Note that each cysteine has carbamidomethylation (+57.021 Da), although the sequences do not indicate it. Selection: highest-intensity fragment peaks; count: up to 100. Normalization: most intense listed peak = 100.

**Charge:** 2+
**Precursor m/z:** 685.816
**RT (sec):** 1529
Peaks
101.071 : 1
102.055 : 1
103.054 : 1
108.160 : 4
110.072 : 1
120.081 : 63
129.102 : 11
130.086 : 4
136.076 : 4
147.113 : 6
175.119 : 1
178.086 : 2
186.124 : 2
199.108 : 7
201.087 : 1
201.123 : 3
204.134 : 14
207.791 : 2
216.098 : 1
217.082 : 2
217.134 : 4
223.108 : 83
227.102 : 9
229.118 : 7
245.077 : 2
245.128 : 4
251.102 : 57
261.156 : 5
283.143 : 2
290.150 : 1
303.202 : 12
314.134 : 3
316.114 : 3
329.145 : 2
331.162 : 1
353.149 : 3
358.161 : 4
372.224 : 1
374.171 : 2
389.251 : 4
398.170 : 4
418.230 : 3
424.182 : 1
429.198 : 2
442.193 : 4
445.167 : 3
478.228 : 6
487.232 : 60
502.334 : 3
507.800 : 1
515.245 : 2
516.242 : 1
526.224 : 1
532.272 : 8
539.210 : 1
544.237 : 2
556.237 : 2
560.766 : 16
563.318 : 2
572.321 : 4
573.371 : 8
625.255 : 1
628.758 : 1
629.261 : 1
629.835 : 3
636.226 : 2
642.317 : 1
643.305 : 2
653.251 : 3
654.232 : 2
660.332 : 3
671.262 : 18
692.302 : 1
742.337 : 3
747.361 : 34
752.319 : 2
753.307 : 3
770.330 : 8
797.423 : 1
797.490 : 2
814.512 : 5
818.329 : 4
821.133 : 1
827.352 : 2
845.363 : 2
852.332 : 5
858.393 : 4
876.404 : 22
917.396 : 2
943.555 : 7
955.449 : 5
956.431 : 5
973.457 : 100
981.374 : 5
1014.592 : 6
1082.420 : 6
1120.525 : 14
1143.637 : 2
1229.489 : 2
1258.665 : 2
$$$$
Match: SYFPESQNDVGK, probability 99%
Modifications: none
Calculated monoisotopic mass: 1369.6150 Da
Intensity explained: 79%
Source protein: Ankyrin-3 (ANK3, Q12955)
Precursor neutral mass: 1369.617 Da
Assignments:
973.457  y9
223.108  a2
120.081  F immonium
487.232  y9^2+
251.102  b2
747.361  y7
876.404  y8
671.262  int. PESQND
560.766  y10^2+
1120.525  y10
204.134  y2
303.202  y3
129.102  y1-H2O
227.102  int. PE
532.272  y5
199.108  int. PE-CO
478.228  y9-H2O^2+
147.113  y1
956.431  y9-NH3
955.449  y9-H2O
858.393  y8-H2O
136.076  Y immonium
398.170  b3
217.134  int. FP-CO
245.128  int. FP
442.193  int. PESQ
130.086  y1-NH3
445.167  int. SQND
660.332  y6
314.134  int. PES
418.230  y4
329.145  int. NDV
217.082  int. ES
643.305  y6-NH3
186.124  y2-H2O
374.171  int. FPE
556.237  int. PESQN
515.245  y5-NH3
642.317  y6-H2O
101.071  Q immonium
216.098  int. SQ
102.055  E immonium
Further peaks fit a co-eluting peptide: LDEAEQLALKGGK, charge 2, m/z 686.38; its peaks: b2 229.118, y3 261.156, b3 358.161, y4 389.251, b4 429.198, y5 502.334, y6 573.371, y8 814.512, y9 943.555, y10 1014.592, y11 1143.637, y12 1258.665

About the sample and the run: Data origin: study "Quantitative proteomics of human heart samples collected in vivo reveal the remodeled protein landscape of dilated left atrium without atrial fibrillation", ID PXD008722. Taxon: Homo sapiens. The sample: material: right atrium biopsy; clinical group: mitral valve regurgitation; fraction: 7. Cleaved with trypsin. How were the spectra acquired? On Q Exactive, using HCD.